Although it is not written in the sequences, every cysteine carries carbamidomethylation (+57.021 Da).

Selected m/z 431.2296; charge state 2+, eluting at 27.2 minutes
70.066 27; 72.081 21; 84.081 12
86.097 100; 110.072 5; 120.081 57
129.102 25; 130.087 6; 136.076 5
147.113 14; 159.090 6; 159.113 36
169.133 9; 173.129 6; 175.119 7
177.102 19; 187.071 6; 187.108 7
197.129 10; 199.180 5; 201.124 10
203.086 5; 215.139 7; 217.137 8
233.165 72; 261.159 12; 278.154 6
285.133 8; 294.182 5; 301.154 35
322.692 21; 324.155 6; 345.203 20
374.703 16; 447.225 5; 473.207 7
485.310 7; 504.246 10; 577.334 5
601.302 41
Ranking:
- SVDIWNK - 40%
- FIPPEMK - 25%
The fragments do not clearly separate these candidates.
Precursor neutral mass: 860.445 Da
Peak identities (first sequence):
m/z 147.113: y1
m/z 261.159: y2
m/z 187.108: b2
m/z 601.302: b5
m/z 129.102: y1-H2O
m/z 130.087: y1-NH3
m/z 159.113: a2
m/z 72.081: V immonium
m/z 84.081: K-NH3 immonium
m/z 86.097: L/I immonium
m/z 159.090: W immonium

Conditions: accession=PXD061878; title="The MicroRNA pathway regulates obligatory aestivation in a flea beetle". Sample species: Psylliodes chrysocephalus. Sample conditions: material: whole body, adult females (pool of 4). Digestion enzyme: trypsin. The fragmentation method was HCD, and the measurements were made on Q Exactive.